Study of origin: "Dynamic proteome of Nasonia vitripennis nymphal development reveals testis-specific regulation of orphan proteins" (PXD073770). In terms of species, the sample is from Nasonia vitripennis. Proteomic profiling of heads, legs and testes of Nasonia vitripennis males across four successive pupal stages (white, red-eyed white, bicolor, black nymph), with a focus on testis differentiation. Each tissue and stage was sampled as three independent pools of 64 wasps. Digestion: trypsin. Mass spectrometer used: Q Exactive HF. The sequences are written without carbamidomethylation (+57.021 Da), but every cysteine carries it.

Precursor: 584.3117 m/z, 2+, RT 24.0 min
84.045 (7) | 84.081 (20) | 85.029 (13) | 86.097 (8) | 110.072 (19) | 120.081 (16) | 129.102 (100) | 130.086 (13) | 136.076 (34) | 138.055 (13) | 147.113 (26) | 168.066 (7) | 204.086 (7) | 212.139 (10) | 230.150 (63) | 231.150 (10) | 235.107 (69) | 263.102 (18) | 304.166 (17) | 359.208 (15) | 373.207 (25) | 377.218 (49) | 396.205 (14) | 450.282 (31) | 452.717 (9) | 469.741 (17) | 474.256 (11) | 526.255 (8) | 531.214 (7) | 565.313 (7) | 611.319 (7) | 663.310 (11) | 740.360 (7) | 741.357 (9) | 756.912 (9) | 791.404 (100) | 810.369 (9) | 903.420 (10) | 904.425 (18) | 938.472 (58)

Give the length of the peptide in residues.
Length: 9 residues.

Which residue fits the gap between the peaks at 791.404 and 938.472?
The gap comes to 147.068. The residue that fits is phenylalanine (F), residue mass 147.068.

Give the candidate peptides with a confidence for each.
TKFPEDFRK (99%)

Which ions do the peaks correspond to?
791.404	y(6)
129.102	y(1)-H2O
230.150	b(2)
938.472	y(7)
377.218	b(3)
450.282	y(3)
147.113	y(1)
84.081	imm(K-NH3)
469.741	y(7)++
120.081	imm(F)
359.208	b(3)-H2O
396.205	y(6)++
130.086	y(1)-NH3
212.139	b(2)-H2O
565.313	y(4)
84.045	imm(E-H2O)
Probably co-isolated: DFYEHTPEK [z=2] - b(2) 263.102, y(3) 373.207, y(4) 474.256, y(5) 611.319, y(6) 740.360, y(7) 903.420